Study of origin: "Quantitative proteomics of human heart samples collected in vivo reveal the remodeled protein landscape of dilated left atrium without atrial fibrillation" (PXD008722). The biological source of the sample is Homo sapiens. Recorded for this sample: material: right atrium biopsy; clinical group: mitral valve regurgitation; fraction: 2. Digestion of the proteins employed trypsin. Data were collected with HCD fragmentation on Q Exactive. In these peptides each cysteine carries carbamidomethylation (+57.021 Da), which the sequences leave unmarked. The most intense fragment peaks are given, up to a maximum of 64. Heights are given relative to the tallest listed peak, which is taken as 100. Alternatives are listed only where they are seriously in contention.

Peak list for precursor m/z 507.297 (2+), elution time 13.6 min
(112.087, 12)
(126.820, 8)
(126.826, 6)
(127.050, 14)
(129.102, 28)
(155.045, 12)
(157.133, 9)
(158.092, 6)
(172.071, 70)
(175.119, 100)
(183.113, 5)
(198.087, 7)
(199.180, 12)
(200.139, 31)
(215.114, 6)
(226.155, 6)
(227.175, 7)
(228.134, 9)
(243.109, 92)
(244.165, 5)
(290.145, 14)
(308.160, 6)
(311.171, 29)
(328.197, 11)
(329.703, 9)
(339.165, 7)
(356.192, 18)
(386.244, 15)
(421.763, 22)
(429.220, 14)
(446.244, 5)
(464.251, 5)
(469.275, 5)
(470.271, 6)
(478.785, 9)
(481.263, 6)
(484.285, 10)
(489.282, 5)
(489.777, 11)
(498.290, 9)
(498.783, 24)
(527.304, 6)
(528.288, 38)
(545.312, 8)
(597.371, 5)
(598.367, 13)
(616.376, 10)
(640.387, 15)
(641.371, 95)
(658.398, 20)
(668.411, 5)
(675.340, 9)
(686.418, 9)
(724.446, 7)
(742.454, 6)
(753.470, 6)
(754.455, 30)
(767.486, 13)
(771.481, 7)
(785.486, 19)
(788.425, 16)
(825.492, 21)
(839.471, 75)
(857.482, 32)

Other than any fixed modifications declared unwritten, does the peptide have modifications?
No, none to report.

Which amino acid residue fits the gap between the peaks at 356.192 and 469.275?
The two peaks differ by 113.083; this matches leucine or isoleucine (L/I), residue mass 113.084.

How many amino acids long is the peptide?
Length: 9 residues.

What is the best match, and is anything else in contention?
GNAILVRDR (confident, 99%)

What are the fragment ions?
y1 175.119 | y2 290.145 | y3 446.244 | y4 545.312 | y5 658.398 | y5++ 329.703 | y6 771.481 | y6++ 386.244 | y7++ 421.763 | y8++ 478.785 | b2 172.071 | b3 243.109 | b4 356.192 | b5 469.275 | b7 724.446 | b8 839.471 | y1-NH3 158.092 | y3-NH3 429.220 | y4-H2O 527.304 | y4-NH3 528.288 | y5-H2O 640.387 | y5-NH3 641.371 | y6-H2O 753.470 | y6-NH3 754.455 | y7-NH3 825.492 | y8-NH3++ 470.271 | b2-NH3 155.045 | b4-NH3 339.165 | a3 215.114 | a4 328.197 | prec-H2O++ 498.290 | prec-NH3++ 498.783 | IL-CO internal 199.180 | IL internal 227.175 | LVRD internal 484.285 | R-NH3 immonium 112.087

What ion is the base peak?
What appears at m/z 175.119 is y1, namely the last residue (R), charge 1+.

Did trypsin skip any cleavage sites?
1 left uncut: after R7.

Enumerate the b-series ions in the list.
b2, b3, b4, b5, b7 and b8.